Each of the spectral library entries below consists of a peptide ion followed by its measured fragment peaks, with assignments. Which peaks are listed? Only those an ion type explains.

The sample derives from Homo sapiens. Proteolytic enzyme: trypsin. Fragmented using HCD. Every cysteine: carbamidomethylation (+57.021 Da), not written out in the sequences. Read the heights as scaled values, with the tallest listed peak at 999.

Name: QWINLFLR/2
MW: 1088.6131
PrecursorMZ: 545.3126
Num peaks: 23
101.071 76 a1
120.081 98 immonium F
159.092 69 immonium W
175.119 217 y1
200.140 59 int(IN-CO)
228.134 114 int(IN)
271.179 59 y2-NH3
287.150 339 a2
288.205 101 y2
297.134 185 b2-H2O
298.119 131 b2-NH3
315.145 114 b2
341.220 55 int(INL)
410.221 43 b3-H2O
411.205 61 b3-NH3
435.271 282 y3
525.246 29 b4-NH3
536.307 881 parent-H2O^2
548.356 213 y4
637.350 44 b5-H2O
662.397 999 y5
775.482 860 y6
961.560 169 y7
Confidence: very high, 99%